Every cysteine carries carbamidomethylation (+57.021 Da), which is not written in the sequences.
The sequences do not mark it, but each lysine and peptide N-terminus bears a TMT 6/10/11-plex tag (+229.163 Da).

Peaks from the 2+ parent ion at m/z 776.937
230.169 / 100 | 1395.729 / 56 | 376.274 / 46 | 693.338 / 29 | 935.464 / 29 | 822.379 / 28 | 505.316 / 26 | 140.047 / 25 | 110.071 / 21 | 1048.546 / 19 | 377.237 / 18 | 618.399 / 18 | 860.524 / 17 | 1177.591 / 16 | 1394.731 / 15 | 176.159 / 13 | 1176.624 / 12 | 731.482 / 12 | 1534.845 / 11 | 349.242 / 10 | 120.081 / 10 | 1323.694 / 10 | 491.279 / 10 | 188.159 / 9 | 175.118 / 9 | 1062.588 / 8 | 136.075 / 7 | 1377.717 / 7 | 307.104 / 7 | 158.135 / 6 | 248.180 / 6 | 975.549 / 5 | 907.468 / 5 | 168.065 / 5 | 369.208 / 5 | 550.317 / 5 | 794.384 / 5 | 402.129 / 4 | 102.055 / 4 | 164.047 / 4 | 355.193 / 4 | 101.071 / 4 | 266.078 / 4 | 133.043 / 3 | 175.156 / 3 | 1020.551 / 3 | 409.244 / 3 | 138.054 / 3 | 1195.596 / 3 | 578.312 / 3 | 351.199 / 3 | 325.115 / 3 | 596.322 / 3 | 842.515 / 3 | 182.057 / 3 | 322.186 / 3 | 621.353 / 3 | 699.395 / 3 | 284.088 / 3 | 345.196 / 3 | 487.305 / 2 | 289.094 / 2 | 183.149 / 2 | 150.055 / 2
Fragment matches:
376.274,y1
505.316,y2
618.399,y3
731.482,y4
860.524,y5
975.549,y6
1062.588,y7
1176.624,y8
377.237,b1
491.279,b2
578.312,b3
693.338,b4
822.379,b5
935.464,b6
1048.546,b7
1177.591,b8
487.305,y2-H2O
842.515,y5-H2O
349.242,a1
550.317,a3
794.384,a5
907.468,a6
1020.551,a7
102.055,Imm-E
120.081,Imm-F
230.169,tag ion
Putative IDs:
1. FNSDELIEK (confidence 99%)
Theoretical neutral mass: 1551.8550 Da; Cleavages seen: 8 of 8; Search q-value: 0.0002; Neutral mass: 1551.859 Da

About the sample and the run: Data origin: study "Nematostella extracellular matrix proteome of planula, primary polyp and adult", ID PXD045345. The sample was obtained from Nematostella vectensis. Protease used: trypsin. The instrument used was Q Exactive.